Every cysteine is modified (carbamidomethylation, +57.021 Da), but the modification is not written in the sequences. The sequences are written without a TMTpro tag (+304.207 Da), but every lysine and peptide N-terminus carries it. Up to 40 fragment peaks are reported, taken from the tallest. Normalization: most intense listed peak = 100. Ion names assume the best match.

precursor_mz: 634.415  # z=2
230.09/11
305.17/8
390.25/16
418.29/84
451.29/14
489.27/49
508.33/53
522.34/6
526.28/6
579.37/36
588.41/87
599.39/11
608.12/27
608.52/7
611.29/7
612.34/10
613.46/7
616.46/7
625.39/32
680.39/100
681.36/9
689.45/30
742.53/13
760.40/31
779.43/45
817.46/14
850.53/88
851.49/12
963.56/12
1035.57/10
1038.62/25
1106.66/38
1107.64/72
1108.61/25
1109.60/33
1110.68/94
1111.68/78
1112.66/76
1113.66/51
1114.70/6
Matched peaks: 390.25 (a1), 418.29 (b1), 451.29 (y1), 489.27 (b2), 508.33 (y2), 579.37 (y3), 588.41 (b3), 625.39 (parent-H2O^2), 680.39 (y4), 681.36 (y4 M+1), 689.45 (b4), 742.53 (b5-H2O), 760.40 (b5), 779.43 (y5), 817.46 (b6), 850.53 (y6), 851.49 (y6 M+1)
Interpretation: LAVTAGK (0.99)
Modified residues: only the fixed ones | Molecular formula: C45[13C]14H104N10[15N]4O15 | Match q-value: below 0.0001 | Residues whose order the peaks leave open: none

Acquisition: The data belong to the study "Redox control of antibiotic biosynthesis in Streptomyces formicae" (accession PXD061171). The sample was obtained from Streptomyces formicae. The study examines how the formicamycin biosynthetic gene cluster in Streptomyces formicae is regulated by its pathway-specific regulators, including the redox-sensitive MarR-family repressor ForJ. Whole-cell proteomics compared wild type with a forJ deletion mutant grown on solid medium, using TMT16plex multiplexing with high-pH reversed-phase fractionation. Conditions of this sample: material: whole-cell biomass; medium: SFM agar; time: 5 days growth. Protein cleavage by trypsin. The instrument was Orbitrap Eclipse, and the fragmentation method was CID. Low-resolution MS/MS; allow 0.5 m/z on fragment masses.